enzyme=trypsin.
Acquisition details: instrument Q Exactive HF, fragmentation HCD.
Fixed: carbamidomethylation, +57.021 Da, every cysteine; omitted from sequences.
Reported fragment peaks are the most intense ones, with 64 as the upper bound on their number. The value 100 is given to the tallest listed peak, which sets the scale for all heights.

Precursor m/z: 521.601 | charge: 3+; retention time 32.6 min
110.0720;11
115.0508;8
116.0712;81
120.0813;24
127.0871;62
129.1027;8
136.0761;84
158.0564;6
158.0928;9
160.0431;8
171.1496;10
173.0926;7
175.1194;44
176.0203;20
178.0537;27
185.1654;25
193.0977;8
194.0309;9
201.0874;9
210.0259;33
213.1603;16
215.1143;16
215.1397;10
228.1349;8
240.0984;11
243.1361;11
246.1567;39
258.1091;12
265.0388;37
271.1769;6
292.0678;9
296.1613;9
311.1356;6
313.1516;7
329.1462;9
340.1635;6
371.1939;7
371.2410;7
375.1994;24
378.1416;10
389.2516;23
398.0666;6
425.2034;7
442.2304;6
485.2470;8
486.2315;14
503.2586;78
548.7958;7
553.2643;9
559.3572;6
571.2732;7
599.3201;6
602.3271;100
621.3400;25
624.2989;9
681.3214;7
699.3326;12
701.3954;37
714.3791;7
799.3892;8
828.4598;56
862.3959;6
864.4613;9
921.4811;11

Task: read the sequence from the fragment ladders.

Precursor m/z 521.601, charge 3+, neutral mass 1561.781 Da.

y series, read from the C-terminus, starting from water plus a proton (19.018):
y1 175.1194: +156.1016 = R
y2 246.1567: +71.0373 = A
y3 375.1994: +129.0427 = E
y4 503.2586: +128.0592 = Q
y5 602.3271: +99.0685 = V
y6 701.3954: +99.0683 = V
y7 864.4613: +163.0659 = Y
y8 921.4811: +57.0198 = G
Last y ion to MH+: 641.31 = an unassigned stretch

The b ladder begins at 1.007 (a proton) and is read from the N-terminus:
b2 201.0874: +200.0801 = a gap, perhaps A + E
b? 571.2732: +370.1858 = an unassigned stretch
b? 699.3326: +128.0594 = a gap, perhaps Q, or A + G
b? 862.3959: +163.0633 = Y

The complement of y 921.4811 lies 71.04 from b 571.2732: A

Partial sequence: <gap 200.0801><gap 370.1858>AGYVVQEAR.

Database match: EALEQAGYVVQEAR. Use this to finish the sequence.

EA weighs 200.080, for the gap of 200.0801.
LEQ weighs 370.185, for the gap of 370.1858.
Peptide mass: 1561.774 Da (calculated).

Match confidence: high, 99%
Fragment matches: 602.3271 [y5], 136.0761 [Y immonium], 503.2586 [y4], 175.1194 [y1], 246.1567 [y2], 701.3954 [y6], 375.1994 [y3], 486.2315 [y4-NH3], 699.3326 [b7], 258.1091 [internal EQ], 921.4811 [y8], 243.1361 [internal LE], 240.0984 [internal EQ-H2O], 215.1397 [internal LE-CO], 553.2643 [b5-H2O], 624.2989 [b6-H2O], 329.1462 [internal EQA], 864.4613 [y7], 201.0874 [b2], 158.0928 [y1-NH3], 296.1613 [b3-H2O], 228.1349 [internal VQ], 485.2470 [y4-H2O], 173.0926 [a2], 371.1939 [internal LEQ], 681.3214 [b7-H2O], 425.2034 [b4-H2O], 571.2732 [b5], 862.3959 [b8], 311.1356 [internal EQA-H2O], 442.2304 [internal ALEQ]